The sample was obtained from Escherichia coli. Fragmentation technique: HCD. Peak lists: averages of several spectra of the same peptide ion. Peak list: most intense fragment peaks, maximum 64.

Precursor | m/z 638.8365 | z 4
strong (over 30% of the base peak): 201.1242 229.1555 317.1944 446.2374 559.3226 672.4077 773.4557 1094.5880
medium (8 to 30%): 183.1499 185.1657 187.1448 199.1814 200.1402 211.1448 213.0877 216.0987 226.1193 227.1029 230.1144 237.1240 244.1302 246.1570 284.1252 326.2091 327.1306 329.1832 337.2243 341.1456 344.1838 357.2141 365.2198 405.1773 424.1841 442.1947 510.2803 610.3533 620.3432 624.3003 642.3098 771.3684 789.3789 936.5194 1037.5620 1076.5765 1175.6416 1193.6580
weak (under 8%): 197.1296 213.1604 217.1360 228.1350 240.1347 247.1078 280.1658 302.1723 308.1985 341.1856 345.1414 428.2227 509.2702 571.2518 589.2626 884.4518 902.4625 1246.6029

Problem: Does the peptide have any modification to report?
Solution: No modification to report.

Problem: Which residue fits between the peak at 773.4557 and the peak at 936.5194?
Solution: gap=163.0637; residue=tyrosine (Y); residue mass=163.0633

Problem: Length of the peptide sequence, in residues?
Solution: 24 amino acid residues.

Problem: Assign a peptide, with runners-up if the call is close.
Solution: SITGPADFIETNIVGTYTLLEAAR (99%)

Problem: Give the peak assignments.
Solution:
internal-IV-CO: 185.1657
internal-NI-CO: 200.1402
b2: 201.1242
internal-IV: 213.1604
internal-TN: 216.0987
internal-GPA: 226.1193
internal-NI: 228.1350
y2: 246.1570
y5^2: 280.1658
internal-PAD: 284.1252
b3: 302.1723
y3: 317.1944
internal-ETN-H2O: 327.1306
internal-TNI: 329.1832
internal-GPAD: 341.1456
b4-H2O: 341.1856
internal-IET: 344.1838
internal-ETN: 345.1414
y4-H2O: 428.2227
y4: 446.2374
b6-H2O: 509.2702
y9-H2O^2: 510.2803
y5: 559.3226
b7-H2O: 624.3003
b7: 642.3098
y6: 672.4077
b8-H2O: 771.3684
y7: 773.4557
b8: 789.3789
b9-H2O: 884.4518
b9: 902.4625
y8: 936.5194
y9: 1037.5620
y10-H2O: 1076.5765
y10: 1094.5880
y11-H2O: 1175.6416
y11: 1193.6580
b12: 1246.6029

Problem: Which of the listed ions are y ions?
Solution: y2, y3, y4, y5, y6, y7, y8, y9, y10 and y11.